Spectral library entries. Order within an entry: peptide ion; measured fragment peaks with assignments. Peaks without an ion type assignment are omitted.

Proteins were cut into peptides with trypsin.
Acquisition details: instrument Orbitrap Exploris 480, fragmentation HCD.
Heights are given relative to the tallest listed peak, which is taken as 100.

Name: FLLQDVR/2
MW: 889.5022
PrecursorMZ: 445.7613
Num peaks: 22
101.072 1 immonium Q
120.081 70 immonium F
158.093 1 y1-NH3
175.120 8 y1
199.182 4 LL-CO internal
227.177 2 LL internal
233.166 60 a2
242.152 2 LQ internal
257.162 1 y2-NH3
261.161 21 b2
274.189 44 y2
307.170 1 y5-NH3^2
315.684 3 y5^2
357.176 3 LQD internal
374.247 1 b3
389.216 9 y3
499.262 2 y4-H2O
500.248 5 y4-NH3
517.275 32 y4
613.335 2 y5-NH3
630.360 100 y5
743.445 20 y6
Match probability: 0.99

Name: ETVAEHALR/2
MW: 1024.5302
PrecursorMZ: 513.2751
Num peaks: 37
102.056 4 a1
110.072 10 immonium H
171.115 5 VA internal
173.129 7 TV-CO internal
175.120 18 y1
201.089 5 AE internal
201.125 3 TV internal
203.104 15 a2
213.088 29 b2-H2O
231.098 22 b2
248.654 12 y4^2
267.110 2 EH internal
288.204 7 y2
304.173 4 y5-H2O^2
312.157 22 b3-H2O
313.178 4 y5^2
330.169 5 b3
338.148 2 AEH internal
348.695 26 y6^2
359.241 20 y3
383.195 5 b4-H2O
398.230 30 y7^2
439.752 2 y8-H2O^2
448.755 11 y8^2
479.273 3 y4-NH3
496.302 55 y4
504.270 64 p-H2O^2
607.334 3 y5-H2O
608.323 2 y5-NH3
625.344 49 y5
649.303 3 b6-H2O
678.375 3 y6-H2O
679.362 3 y6-NH3
696.382 100 y6
720.335 4 b7-H2O
795.451 45 y7
896.494 4 y8
Match probability: 0.99

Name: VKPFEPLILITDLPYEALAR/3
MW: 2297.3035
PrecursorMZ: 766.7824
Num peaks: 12
136.077 6 immonium Y
410.222 26 y7^2
430.282 6 y4
559.318 8 y5
722.392 12 y6
811.477 15 b7
819.440 100 y7
924.559 22 b8
932.529 10 y8
1037.637 28 b9
1047.551 15 y9
1148.612 27 y10
Match probability: 0.99

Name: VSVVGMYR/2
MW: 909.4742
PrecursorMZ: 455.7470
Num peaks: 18
136.076 35 immonium Y
159.114 30 a2
169.097 6 b2-H2O
171.150 14 VV-CO internal
175.120 11 y1
187.110 31 b2
199.146 4 VV internal
268.167 30 b3-H2O
286.179 7 b3
313.162 3 y5^2
321.158 9 y2-NH3
338.185 3 y2
469.226 5 y3
509.217 5 y4-NH3
526.246 100 y4
625.316 98 y5
724.385 59 y6
811.417 72 y7
Match probability: 0.99